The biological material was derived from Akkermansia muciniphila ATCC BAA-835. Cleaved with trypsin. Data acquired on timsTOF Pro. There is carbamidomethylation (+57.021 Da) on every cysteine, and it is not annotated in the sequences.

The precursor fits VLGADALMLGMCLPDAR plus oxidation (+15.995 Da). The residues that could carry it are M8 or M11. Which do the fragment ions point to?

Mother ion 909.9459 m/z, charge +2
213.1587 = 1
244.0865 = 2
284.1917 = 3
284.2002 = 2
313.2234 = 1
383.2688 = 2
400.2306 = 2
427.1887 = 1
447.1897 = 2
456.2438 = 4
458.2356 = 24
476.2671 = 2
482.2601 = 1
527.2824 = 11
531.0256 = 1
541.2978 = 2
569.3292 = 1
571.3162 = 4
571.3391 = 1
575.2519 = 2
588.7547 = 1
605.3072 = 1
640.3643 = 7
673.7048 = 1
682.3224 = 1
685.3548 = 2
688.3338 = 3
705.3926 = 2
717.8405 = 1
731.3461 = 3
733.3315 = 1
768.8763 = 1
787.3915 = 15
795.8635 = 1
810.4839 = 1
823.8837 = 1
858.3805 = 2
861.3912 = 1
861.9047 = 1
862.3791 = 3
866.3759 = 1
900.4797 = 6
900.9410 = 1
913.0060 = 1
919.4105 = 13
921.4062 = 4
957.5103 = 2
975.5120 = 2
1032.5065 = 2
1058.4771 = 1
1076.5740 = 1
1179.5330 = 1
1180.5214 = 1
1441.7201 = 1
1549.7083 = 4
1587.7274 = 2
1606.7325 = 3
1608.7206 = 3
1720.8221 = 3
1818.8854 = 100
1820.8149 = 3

Placement on M8 fits b(8)+ at 787.3915, b(9)+ at 900.4797 and y(8)+ at 919.4105; placement on M11 does not. The modification is assigned to M8: VLGADALM[+15.9949]LGMCLPDAR.

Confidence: confident, 99%
Fragment annotation:
mz,ion
213.16,b(2)+
447.19,internal DALM[+15.9949]
456.24,b(5)+
458.24,y(4)+
527.28,b(6)+
571.32,y(5)+
640.36,b(7)+
682.32,y(12)++
731.35,y(6)+
787.39,b(8)+
862.38,y(7)+
900.48,b(9)+
900.94,parent-H2O++
919.41,y(8)+
957.51,b(10)+
1032.51,y(9)+
1179.53,y(10)+
1549.71,y(14)+
1606.73,y(15)+
1818.89,parent+